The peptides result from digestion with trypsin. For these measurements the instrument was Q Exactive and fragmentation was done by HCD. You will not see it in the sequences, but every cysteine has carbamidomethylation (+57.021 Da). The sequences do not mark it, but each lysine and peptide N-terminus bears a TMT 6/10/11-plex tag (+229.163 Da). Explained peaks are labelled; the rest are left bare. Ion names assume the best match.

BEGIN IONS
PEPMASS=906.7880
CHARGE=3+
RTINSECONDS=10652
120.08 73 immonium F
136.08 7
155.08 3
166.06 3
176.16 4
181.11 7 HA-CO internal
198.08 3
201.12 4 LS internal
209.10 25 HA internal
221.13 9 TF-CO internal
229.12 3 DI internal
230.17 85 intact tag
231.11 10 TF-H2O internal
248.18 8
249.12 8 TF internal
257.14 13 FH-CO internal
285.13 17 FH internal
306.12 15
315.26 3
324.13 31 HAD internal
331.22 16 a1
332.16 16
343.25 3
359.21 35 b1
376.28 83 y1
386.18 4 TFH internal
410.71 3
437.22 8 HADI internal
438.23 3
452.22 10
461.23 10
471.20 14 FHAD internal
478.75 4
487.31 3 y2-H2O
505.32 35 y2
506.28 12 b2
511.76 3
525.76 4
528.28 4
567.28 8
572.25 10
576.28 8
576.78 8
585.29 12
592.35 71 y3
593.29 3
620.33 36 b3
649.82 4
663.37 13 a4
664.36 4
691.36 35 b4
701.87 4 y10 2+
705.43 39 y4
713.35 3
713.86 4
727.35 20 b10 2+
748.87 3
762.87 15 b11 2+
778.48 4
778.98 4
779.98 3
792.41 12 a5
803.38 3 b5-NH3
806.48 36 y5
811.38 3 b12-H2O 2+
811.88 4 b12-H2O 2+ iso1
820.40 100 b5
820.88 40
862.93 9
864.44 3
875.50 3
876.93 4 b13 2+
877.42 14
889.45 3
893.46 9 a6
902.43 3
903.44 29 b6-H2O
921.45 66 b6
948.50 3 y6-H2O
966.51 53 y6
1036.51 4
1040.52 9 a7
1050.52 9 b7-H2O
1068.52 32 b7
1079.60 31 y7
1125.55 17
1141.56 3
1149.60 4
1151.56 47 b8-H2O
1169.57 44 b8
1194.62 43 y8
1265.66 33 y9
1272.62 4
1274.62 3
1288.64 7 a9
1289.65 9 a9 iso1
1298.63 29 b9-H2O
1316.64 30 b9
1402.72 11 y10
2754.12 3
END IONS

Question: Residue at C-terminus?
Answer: Lysine [K].

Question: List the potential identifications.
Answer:
- EFNAETFTFHADICTLSEK (almost certain, 99%)

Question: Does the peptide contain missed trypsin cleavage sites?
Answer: Missed sites: 0.

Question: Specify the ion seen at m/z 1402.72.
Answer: The peak at m/z 1402.72 belongs to y10, i.e. the last 10 residues (HADICTLSEK), charge 1+.

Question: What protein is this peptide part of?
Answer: Albumin (ALB, P02768), residues 525 to 543.

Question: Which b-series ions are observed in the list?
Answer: b1, b2, b3, b4, b5, b6, b7, b8, b9, b10, b11 and b13.